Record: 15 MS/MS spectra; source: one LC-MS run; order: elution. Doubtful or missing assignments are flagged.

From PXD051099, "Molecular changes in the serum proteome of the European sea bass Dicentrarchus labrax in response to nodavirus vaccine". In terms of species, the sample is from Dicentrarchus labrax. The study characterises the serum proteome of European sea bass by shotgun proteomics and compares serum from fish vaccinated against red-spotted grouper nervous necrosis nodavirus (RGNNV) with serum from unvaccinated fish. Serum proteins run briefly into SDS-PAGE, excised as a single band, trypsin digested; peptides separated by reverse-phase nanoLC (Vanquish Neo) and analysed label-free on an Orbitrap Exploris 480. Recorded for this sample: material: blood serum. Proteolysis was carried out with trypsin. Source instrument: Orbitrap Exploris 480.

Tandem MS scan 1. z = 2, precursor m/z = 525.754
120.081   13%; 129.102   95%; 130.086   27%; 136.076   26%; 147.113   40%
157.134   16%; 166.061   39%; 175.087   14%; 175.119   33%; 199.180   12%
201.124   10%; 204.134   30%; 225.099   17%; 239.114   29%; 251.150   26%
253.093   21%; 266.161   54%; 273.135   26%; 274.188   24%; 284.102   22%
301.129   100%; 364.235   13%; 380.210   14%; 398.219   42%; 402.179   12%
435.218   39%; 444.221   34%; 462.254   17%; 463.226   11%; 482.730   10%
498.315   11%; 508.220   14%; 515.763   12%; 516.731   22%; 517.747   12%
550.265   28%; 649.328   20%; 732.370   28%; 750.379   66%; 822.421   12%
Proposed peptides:
1. YHTVSGW(+15.99)GK, more likely than not
Fragment ions: y1-H2O at 129.102; y1-NH3 at 130.086; imm. Y at 136.076; y1 at 147.113; int(TV) at 201.124; y2 at 204.134; int(HT) at 239.114; a2 at 273.135; b2 at 301.129; b3 at 402.179; y8-H2O²⁺ at 435.218; y8²⁺ at 444.221; y4 at 463.226; y5 at 550.265; y6 at 649.328; y7-H2O at 732.370; y7 at 750.379

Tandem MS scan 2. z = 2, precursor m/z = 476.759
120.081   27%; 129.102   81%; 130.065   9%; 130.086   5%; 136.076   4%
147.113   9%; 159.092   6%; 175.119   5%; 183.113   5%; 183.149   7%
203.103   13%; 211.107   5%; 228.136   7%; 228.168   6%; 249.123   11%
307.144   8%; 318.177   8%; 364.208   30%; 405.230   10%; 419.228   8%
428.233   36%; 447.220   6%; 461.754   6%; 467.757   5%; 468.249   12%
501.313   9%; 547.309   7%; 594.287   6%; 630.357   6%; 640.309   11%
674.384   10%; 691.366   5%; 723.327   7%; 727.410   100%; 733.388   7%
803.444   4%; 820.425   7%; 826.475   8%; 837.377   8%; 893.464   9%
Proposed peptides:
1. RRPPGWSP, more likely than not
Fragment ions: imm. W at 159.092; y2 at 203.103; b7²⁺ at 419.228; precursor-H2O²⁺ at 467.757; precursor-NH3²⁺ at 468.249; b5-NH3 at 547.309; y6 at 640.309; b6-NH3 at 733.388; b7-NH3 at 820.425

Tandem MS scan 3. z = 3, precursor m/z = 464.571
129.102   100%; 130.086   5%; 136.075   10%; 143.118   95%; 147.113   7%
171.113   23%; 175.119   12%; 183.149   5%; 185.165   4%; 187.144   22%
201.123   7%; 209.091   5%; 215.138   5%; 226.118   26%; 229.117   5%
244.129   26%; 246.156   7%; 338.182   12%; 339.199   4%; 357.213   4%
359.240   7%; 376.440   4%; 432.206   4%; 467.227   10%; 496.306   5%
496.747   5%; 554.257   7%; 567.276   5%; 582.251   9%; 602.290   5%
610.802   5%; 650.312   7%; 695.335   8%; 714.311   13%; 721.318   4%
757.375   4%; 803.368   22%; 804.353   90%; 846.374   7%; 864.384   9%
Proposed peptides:
1. ITKYETC(+57.02)HLAR, more likely than not
Fragment ions: imm. Y at 136.075; y1 at 175.119; a2 at 187.144; b2 at 215.138; y2 at 246.156; y3 at 359.240; y4 at 496.306; y6 at 757.375

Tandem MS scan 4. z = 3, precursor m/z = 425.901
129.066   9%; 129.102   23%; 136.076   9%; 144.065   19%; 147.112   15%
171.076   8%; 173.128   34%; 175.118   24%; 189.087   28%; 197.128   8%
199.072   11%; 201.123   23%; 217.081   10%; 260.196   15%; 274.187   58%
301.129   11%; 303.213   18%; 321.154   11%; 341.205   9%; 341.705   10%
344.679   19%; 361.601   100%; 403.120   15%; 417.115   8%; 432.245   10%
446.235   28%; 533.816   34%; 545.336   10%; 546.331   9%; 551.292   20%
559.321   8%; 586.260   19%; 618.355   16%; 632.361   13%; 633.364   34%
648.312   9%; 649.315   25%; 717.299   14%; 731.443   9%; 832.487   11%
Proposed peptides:
1. TNDLTLTVDKR, highly likely
Fragment ions: y1 at 175.118; b2-NH3 at 199.072; y2 at 303.213; b10²⁺ at 551.292; y5 at 618.355; y6 at 731.443; y7 at 832.487

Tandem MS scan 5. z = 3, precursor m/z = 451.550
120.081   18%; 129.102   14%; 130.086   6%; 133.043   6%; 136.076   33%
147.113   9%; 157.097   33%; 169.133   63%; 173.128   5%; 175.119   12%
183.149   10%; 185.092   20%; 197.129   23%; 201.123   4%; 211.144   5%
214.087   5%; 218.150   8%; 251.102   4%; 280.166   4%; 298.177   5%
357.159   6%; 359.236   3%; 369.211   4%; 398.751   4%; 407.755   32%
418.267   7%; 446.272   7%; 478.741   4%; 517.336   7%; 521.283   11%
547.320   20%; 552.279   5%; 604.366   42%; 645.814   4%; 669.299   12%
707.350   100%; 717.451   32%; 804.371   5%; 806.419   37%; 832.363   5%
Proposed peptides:
1. ERYYGYAGAFR, less likely
Fragment ions: imm. F at 120.081; imm. Y at 136.076; y1 at 175.119; y5 at 521.283; b5 at 669.299; a6 at 804.371; b6 at 832.363

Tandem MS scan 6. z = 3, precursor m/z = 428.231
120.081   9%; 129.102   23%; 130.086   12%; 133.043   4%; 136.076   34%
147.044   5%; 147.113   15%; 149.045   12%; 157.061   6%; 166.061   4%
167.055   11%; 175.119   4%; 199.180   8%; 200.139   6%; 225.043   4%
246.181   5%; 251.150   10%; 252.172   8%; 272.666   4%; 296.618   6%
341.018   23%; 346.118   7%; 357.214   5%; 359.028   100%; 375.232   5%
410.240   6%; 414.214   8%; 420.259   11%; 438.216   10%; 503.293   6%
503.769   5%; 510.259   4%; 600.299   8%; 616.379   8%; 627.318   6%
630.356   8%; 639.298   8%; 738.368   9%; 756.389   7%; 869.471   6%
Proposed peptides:
1. YIHIGVDGAE(-18.01)VK, about even
2. YIHIGVD(-18.01)GAEVK, less likely
Too few site-determining ions to place the modification firmly.
Fragment ions, assuming the first: y1-H2O at 129.102; y1-NH3 at 130.086; imm. Y at 136.076; y1 at 147.113; y2 at 246.181; y3 at 357.214; y4-H2O at 410.240; b3 at 414.214; y10²⁺ at 503.769; y6 at 600.299; y8 at 756.389; y9 at 869.471

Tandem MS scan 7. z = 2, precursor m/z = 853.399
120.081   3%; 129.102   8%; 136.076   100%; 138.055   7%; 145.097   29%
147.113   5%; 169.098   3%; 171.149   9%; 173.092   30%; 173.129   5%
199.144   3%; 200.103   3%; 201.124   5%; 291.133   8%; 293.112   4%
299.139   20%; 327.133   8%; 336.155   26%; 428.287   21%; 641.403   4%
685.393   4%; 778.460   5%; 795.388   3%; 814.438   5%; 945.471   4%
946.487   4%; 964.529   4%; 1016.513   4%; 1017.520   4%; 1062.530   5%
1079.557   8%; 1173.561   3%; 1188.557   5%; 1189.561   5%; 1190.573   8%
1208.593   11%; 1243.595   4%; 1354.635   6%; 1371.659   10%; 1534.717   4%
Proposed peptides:
1. VVGNM(+15.99)GDAMEAADPAIK isolated at M+1, highly likely
Fragment ions: y1-H2O at 129.102; y1 at 147.113; a2 at 171.149; b2 at 199.144; y4 at 428.287; y7 at 685.393; y8 at 814.438; y9 at 945.471; y10 at 1016.513; y10 M+1 at 1017.520; y12 at 1188.557; y12 M+1 at 1189.561; y12 M+2 at 1190.573

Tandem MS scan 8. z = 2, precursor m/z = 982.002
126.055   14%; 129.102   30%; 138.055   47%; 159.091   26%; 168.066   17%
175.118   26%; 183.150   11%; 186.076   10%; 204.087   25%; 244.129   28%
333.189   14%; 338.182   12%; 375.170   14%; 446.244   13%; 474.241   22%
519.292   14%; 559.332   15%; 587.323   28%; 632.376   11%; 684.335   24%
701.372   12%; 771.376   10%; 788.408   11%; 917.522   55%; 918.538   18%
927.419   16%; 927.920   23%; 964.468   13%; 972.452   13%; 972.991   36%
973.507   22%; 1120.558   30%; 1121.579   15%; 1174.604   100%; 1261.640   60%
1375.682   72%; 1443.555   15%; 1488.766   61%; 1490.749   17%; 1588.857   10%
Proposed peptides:
1. KDMVLNSPTNTEISVTGR isolated at M+1, almost certain
Fragment ions: y1 at 175.118; b2 at 244.129; y3 at 333.189; b3 at 375.170; a4 at 446.244; b4 at 474.241; y5 at 519.292; a5 at 559.332; b5 at 587.323; y6 at 632.376; b6-NH3 at 684.335; b6 at 701.372; b7-NH3 at 771.376; b7 at 788.408; precursor-NH3²⁺ at 972.991; y11 at 1174.604; y12 at 1261.640; y13 at 1375.682; y14 at 1488.766

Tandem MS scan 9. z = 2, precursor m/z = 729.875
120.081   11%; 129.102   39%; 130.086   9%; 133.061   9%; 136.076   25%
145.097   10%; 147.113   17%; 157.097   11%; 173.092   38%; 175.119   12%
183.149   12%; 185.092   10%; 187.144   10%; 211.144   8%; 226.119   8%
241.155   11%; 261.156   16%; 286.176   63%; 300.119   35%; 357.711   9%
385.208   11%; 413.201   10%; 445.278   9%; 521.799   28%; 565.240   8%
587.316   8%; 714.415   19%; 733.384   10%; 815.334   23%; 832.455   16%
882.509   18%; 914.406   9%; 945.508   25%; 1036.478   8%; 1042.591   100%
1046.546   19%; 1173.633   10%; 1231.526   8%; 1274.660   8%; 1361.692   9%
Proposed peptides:
1. PSDLTSQGLDALNK, almost certain
Fragment ions: y1-H2O at 129.102; y1-NH3 at 130.086; y1 at 147.113; a2 at 157.097; b2 at 185.092; y2 at 261.156; b3 at 300.119; a4 at 385.208; b4 at 413.201; y4 at 445.278; y9 at 945.508; y10 at 1046.546; y12 at 1274.660; y13 at 1361.692

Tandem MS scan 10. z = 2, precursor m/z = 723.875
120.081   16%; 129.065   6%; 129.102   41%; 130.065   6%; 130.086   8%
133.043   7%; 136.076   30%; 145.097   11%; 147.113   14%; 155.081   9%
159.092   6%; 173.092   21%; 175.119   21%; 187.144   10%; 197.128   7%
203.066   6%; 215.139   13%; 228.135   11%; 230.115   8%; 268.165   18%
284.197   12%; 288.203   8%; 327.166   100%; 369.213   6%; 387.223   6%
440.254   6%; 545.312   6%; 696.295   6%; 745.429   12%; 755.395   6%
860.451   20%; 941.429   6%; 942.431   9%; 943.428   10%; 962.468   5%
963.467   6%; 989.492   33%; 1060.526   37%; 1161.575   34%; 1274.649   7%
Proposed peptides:
1. ATLTAEDSLQQ(+0.98)IR, about even
2. ATLTAEDSLQ(+0.98)QIR, about even
Too few site-determining ions to place the modification firmly.
Fragment ions, assuming the first: a2 at 145.097; b2-H2O at 155.081; b2 at 173.092; y1 at 175.119; int(TL-CO) at 187.144; int(TL-H2O) at 197.128; int(DS) at 203.066; int(TL) at 215.139; b3-H2O at 268.165; y2 at 288.203; b4-H2O at 369.213; b4 at 387.223; b5-H2O at 440.254; y7 at 860.451; y8 at 989.492; y9 at 1060.526; y10 at 1161.575; y11 at 1274.649

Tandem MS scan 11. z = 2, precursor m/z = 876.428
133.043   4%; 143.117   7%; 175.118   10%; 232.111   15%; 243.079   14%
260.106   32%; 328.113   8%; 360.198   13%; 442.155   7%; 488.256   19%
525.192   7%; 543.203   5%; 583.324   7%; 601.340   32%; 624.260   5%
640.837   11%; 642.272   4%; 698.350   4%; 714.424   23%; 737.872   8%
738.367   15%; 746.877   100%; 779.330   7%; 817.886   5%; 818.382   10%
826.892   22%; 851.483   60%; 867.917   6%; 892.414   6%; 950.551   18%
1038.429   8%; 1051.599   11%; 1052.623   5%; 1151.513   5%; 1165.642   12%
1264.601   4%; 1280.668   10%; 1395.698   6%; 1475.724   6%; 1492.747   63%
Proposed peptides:
1. VC(+57.02)PDDNTVHIIQGQR, almost certain
Fragment ions: imm. C(cam) at 133.043; y1 at 175.118; a2 at 232.111; b2 at 260.106; int(PDD) at 328.113; y3 at 360.198; int(PDDN) at 442.155; y4 at 488.256; int(PDDNT) at 543.203; y10²⁺ at 583.324; y5 at 601.340; y11²⁺ at 640.837; int(PDDNTV) at 642.272; y12²⁺ at 698.350; y6 at 714.424; y13-H2O²⁺ at 737.872; y13-NH3²⁺ at 738.367; y13²⁺ at 746.877; y14-H2O²⁺ at 817.886; y14-NH3²⁺ at 818.382; y14²⁺ at 826.892; y7 at 851.483; precursor-NH3²⁺ at 867.917; y8 at 950.551; b9 at 1038.429; y9 at 1051.599; b10 at 1151.513; y10 at 1165.642; b11 at 1264.601; y11 at 1280.668; y12 at 1395.698; y13-NH3 at 1475.724; y13 at 1492.747

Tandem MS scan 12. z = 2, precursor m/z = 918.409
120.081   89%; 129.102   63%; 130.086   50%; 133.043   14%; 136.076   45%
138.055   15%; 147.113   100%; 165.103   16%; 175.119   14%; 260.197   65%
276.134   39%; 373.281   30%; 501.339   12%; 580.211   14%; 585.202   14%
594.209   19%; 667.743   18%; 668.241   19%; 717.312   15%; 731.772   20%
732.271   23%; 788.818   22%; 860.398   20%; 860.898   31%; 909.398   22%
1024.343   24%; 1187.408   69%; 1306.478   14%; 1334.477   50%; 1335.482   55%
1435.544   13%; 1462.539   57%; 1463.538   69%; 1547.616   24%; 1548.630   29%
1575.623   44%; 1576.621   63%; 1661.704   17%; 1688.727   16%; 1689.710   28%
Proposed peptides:
1. DTC(+57.02)ERDC(+57.02)SYFQLIK isolated at M+1, almost certain
Fragment ions: imm. F at 120.081; y1-H2O at 129.102; y1-NH3 at 130.086; imm. C(cam) at 133.043; imm. Y at 136.076; y1 at 147.113; y2 at 260.197; int(FQ) at 276.134; y3 at 373.281; y4 at 501.339; b9-H2O²⁺ at 585.202; b9²⁺ at 594.209; b10²⁺ at 667.743; b10²⁺ M+1 at 668.241; b11²⁺ at 731.772; b11²⁺ M+1 at 732.271; y13²⁺ at 860.398; y13²⁺ M+1 at 860.898; precursor-NH3²⁺ at 909.398; b8 at 1024.343; b9 at 1187.408; a10 at 1306.478; b10 at 1334.477; b10 M+1 at 1335.482; b11 at 1462.539; b11 M+1 at 1463.538; a12 at 1547.616; a12 M+1 at 1548.630; b12 at 1575.623; b12 M+1 at 1576.621

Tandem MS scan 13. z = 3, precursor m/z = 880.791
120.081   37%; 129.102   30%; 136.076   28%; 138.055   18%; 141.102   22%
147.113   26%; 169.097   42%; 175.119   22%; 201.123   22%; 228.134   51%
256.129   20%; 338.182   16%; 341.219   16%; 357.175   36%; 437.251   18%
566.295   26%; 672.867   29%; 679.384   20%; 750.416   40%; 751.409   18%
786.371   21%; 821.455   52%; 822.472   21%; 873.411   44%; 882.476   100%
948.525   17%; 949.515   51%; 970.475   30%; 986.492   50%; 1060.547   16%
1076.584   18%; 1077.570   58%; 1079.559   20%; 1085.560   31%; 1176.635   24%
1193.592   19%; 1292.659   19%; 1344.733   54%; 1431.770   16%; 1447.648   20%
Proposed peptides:
1. GAVIQC(+57.02)VNQPAASPAVQQAAIQ(+0.98)VYR, almost certain
Fragment ions: imm. Y at 136.076; int(PA-CO) at 141.102; int(PA) at 169.097; y1 at 175.119; b3 at 228.134; int(ASP) at 256.129; y2 at 338.182; b4 at 341.219; y3 at 437.251; y4 at 566.295; y12²⁺ at 672.867; y5 at 679.384; y6 at 750.416; y7 at 821.455; y8 at 949.515; b9 at 970.475; y9-NH3 at 1060.547; y9 at 1077.570; y10 at 1176.635; y12 at 1344.733; y13 at 1431.770

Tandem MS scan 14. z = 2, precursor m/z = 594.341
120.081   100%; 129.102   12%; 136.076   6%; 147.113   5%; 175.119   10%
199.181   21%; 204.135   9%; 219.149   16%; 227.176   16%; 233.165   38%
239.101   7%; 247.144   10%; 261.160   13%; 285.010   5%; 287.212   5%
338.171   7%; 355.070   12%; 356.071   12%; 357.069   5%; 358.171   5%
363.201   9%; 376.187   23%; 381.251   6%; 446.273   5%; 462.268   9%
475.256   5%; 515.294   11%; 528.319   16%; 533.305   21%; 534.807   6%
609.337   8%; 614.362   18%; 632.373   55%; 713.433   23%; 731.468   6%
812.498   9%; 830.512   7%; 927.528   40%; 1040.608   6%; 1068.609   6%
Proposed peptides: none found

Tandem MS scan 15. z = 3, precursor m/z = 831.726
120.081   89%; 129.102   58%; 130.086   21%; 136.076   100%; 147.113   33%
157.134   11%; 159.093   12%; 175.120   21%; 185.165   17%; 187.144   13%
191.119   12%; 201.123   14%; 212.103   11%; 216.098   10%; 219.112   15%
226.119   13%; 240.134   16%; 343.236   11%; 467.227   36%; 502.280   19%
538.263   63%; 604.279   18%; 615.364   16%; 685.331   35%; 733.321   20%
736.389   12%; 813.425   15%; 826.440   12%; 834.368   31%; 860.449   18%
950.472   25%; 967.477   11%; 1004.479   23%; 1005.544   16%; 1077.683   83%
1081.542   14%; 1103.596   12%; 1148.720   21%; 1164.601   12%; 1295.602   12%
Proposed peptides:
1. GATYVTGM(+15.99)MGLVSGFGLTESNNNR isolated at M+1, about even
2. GATYVTGMM(+15.99)GLVSGFGLTESNNNR isolated at M+1, about even
Too few site-determining ions to place the modification firmly.
Fragment ions, assuming the first: imm. F at 120.081; imm. Y at 136.076; y1 at 175.120; b3-H2O at 212.103; y5 at 604.279; y6 at 733.321; y7 at 834.368; y9 at 1004.479; y12 at 1295.602